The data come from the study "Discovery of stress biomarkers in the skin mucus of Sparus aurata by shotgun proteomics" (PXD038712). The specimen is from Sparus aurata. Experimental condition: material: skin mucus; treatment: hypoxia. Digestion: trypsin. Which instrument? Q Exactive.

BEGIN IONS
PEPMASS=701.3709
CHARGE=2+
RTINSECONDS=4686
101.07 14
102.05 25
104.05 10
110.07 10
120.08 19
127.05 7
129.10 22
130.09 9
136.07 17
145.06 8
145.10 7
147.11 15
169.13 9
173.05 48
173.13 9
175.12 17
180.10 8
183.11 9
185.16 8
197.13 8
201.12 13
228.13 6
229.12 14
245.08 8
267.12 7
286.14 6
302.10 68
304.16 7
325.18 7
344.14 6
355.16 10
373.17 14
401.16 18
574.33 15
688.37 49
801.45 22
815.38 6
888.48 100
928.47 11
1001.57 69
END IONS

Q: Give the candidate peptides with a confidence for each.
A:
  GDEVLSINGQTLR [0.99]

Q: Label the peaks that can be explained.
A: 101.07 Imm-Q, 102.05 Imm-E, 145.06 a2, 173.05 b2, 173.13 int. LS-CO, 175.12 y1, 183.11 int. LS-H2O, 201.12 int. LS, 228.13 int. IN, 229.12 int. EV, 245.08 int. DE, 302.10 b3, 344.14 int. DEV, 373.17 a4, 401.16 b4, 574.33 y5, 688.37 y6, 801.45 y7, 888.48 y8, 1001.57 y9

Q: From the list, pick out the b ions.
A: b2, b3 and b4.